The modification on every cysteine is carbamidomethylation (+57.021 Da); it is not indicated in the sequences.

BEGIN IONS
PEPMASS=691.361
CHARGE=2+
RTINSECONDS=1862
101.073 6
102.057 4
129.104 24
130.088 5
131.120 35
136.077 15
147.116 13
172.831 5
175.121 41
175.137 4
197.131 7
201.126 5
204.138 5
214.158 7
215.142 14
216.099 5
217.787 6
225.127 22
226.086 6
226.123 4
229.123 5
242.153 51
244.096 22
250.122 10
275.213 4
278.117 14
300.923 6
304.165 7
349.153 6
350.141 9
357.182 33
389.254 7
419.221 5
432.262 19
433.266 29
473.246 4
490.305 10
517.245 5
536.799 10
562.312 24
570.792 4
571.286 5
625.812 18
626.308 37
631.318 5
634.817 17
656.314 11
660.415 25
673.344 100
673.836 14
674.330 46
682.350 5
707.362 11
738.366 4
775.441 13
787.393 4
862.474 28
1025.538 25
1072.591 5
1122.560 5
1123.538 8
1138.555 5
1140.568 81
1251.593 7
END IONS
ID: IQDYSDGLTNKK
Posterior probability: 99%
Modified residues: none
Measured neutral mass: 1380.707 Da
Stretches of unproven order: G7-L8
Interpreted peaks:
y10+: 1140.568
b2+: 242.153
y11-NH3++: 626.308
b3+: 357.182
y8+: 862.474
y9+: 1025.538
y6+: 660.415
y1-H2O+: 129.104
b2-NH3+: 225.127
int QD: 244.096
y11-H2O++: 625.812
y11++: 634.817
Y immonium: 136.077
int LT: 215.142
y1+: 147.116
y7+: 775.441
y4+: 490.305
y10-NH3+: 1123.538
a2+: 214.158
y3+: 389.254
y11-NH3+: 1251.593
int LT-H2O: 197.131
Q immonium: 101.073
y1-NH3+: 130.088
y10-H2O+: 1122.560
int TN: 216.099
precursor-H2O++: 682.350
y10++: 570.792
y2+: 275.213

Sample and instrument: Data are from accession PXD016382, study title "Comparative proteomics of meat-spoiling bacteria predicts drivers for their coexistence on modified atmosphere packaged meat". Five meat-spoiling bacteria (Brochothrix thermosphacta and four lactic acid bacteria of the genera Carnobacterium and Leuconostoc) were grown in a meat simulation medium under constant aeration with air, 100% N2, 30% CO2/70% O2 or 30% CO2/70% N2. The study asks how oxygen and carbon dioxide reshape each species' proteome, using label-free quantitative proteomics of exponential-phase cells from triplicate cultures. Experimental condition: material: bacterial cells; medium: meat simulation medium; time: exponential growth phase. Peptides were generated by digestion with trypsin. Fragmentation was carried out by HCD, with Q Exactive HF-X as the instrument.